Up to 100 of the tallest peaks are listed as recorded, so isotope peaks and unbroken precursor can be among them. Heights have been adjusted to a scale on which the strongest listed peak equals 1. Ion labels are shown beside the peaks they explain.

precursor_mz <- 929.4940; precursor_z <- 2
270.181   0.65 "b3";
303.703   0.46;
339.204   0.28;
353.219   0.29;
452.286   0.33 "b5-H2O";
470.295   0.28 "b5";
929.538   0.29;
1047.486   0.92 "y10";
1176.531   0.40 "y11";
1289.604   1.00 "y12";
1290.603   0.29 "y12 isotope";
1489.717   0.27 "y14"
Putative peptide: IGVVTVLEGENTDEALAK, 0.90
PTMs: none; Chemical formula: C80H136N20O30; Monoisotopic mass: 1856.9731 Da; Precursor mass error: +0.2 ppm; Backbone bonds with an ion: 6 of 17; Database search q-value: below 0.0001; Taxon: Streptococcus mutans

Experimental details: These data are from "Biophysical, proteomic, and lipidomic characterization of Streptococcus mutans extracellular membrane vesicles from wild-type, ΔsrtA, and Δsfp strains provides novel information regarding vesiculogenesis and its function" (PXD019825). Sampled organism(s): Streptococcus mutans serotype C. Cleavage enzyme: trypsin. The mass spectrometer was Q Exactive HF.